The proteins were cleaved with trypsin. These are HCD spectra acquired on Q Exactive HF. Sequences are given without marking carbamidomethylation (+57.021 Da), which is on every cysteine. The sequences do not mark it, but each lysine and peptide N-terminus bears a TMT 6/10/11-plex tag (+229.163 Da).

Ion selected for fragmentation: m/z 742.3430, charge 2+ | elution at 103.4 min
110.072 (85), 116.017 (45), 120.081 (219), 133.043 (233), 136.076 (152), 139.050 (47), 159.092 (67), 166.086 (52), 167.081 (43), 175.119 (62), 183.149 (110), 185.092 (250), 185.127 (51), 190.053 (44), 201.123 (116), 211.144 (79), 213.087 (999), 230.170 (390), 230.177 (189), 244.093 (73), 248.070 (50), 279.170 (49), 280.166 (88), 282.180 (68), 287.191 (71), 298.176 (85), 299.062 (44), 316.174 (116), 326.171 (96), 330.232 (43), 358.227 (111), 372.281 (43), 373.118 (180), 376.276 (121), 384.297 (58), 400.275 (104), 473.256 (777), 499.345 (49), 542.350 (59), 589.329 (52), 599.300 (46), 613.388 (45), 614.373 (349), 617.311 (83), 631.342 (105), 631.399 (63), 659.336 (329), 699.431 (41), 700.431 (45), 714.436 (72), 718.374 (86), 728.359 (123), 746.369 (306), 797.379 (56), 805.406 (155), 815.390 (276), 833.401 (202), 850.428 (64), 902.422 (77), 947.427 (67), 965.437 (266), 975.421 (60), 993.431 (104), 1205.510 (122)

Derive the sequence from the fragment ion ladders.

The precursor is at m/z 742.3430, its charge is 2+, and its neutral mass is 1482.671 Da.

b series, read from the N-terminus, beginning at a proton (1.007):
b1 358.227: +357.220 = Q with the terminal +229.16
b2 473.256: +115.029 = D
b3 659.336: +186.080 = W
b4 746.369: +87.033 = S
b5 833.401: +87.032 = S
b6 993.431: +160.030 = C(+57.02)
b8 1205.510: +212.079 = tentatively D + P, order unknown
Step from the last b ion to MH+ less water: 260.16 = tentatively F + L/I, order unknown

Result: QDWSSC<gap 212.079><gap 260.16>, incomplete where a mass is shown.

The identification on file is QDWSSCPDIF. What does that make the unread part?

The gap of 212.079 is PD, calculated 212.080.
The gap of 260.16 is IF, calculated 260.152.
The whole peptide comes to 1482.665 Da, against 1482.671 measured.

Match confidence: 99%
Interpreted peaks: 473.256 b2 | 230.170 cleaved tag | 659.336 b3 | 746.369 b4 | 815.390 b5-H2O | 965.437 a6 | 133.043 imm(C(cam)) | 120.081 imm(F) | 833.401 b5 | 373.118 CPD internal | 805.406 a5 | 728.359 b4-H2O | 1205.510 b8 | 358.227 b1 | 631.342 a3 | 993.431 b6 | 326.171 PDI internal | 718.374 a4 | 159.092 imm(W) | 975.421 b6-H2O | 166.086 y1 | 279.170 y2 | 330.232 a1